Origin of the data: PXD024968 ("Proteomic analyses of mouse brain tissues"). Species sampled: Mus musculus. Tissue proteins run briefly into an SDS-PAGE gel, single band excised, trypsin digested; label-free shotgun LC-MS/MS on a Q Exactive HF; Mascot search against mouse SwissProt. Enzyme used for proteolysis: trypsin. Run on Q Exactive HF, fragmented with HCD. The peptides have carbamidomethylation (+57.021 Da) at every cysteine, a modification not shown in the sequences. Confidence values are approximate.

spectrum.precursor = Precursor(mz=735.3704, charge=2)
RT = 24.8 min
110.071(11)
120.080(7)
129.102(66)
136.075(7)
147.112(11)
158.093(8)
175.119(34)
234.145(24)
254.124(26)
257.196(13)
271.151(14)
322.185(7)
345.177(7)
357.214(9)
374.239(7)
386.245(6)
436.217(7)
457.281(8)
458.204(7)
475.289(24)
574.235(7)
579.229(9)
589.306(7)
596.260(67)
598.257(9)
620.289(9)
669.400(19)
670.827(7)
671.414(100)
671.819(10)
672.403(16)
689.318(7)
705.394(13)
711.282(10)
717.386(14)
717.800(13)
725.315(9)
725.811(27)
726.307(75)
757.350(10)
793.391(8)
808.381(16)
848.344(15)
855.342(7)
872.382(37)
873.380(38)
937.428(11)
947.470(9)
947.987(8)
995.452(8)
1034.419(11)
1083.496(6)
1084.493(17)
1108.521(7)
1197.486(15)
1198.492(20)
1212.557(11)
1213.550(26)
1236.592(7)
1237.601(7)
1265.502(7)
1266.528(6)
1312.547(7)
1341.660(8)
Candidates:
#1 KKEFEMSN[+0.9840]LQSK 98%
PTMs: deamidation on N8; Formula: C63H104N16O22S; Calculated mass: 1468.7232 Da; Share of listed intensity explained: 28%; Cleavages seen: 10 of 11; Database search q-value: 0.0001; Precursor neutral mass: 1468.726 Da
Fragment ions: Imm-F = 120.080 | y1-H2O = 129.102 | y1 = 147.112 | y2 = 234.145 | b2 = 257.196 | y3-NH3 = 345.177 | b3 = 386.245 | y4-H2O = 457.281 | y4 = 475.289 | y10-H2O++ = 598.257 | b6 = 793.391 | y7 = 808.381 | y8 = 937.428 | b8 = 995.452 | y9 = 1084.493 | b9 = 1108.521 | y10 = 1213.550 | b10 = 1236.592 | b10 isotope = 1237.601 | y11 = 1341.660